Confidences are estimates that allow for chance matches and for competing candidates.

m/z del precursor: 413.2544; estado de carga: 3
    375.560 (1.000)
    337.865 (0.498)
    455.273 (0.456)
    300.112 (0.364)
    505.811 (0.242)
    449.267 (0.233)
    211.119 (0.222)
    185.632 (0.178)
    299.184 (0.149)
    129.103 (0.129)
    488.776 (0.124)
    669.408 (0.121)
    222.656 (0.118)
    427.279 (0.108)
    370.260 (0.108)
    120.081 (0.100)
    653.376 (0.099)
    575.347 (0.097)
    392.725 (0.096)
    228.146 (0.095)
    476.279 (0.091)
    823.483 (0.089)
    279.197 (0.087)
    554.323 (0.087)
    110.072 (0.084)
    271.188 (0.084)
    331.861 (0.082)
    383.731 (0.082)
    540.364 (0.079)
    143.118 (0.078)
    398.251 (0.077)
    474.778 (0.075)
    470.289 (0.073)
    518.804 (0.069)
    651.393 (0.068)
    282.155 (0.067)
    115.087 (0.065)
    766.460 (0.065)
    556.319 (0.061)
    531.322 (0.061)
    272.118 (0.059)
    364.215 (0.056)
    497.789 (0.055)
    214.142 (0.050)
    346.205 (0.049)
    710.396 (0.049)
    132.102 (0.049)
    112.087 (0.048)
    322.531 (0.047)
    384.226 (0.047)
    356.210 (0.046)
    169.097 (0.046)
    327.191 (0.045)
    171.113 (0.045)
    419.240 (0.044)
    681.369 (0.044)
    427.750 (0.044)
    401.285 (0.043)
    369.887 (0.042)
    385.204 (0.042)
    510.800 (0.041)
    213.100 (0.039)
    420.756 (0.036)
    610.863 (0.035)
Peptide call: ARAVGPERRLL (near certain)
Formula: C53H96N20O14
Mass error: -0.1 ppm
Matched intensity: 39%
Backbone bonds with an ion: 7 of 10
Precursor neutral mass: 1236.741 Da
Stretches of unproven order: A1-R2, P6-E7, R9-L10
Fragment ions: imm. R-NH3 (112.087), y1+ (132.102), b2-NH3+ (211.119), b2+ (228.146), a3+ (271.188), y4++ (279.197), b3-NH3+ (282.155), b3+ (299.184), a4+ (370.260), y6-NH3++ (383.731), b4+ (398.251), y3+ (401.285), b8++ (419.240), y7++ (420.756), a5+ (427.279), b5+ (455.273), y8++ (470.289), b9-NH3++ (488.776), y9++ (505.811), y4-NH3+ (540.364), y10-NH3++ (575.347), a7+ (653.376), y5-NH3+ (669.408), b7+ (681.369), y6-NH3+ (766.460), y7-NH3+ (823.483)

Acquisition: Sample details: run type: standard. Fragmentation mode: HCD. The peptides are synthetic standards.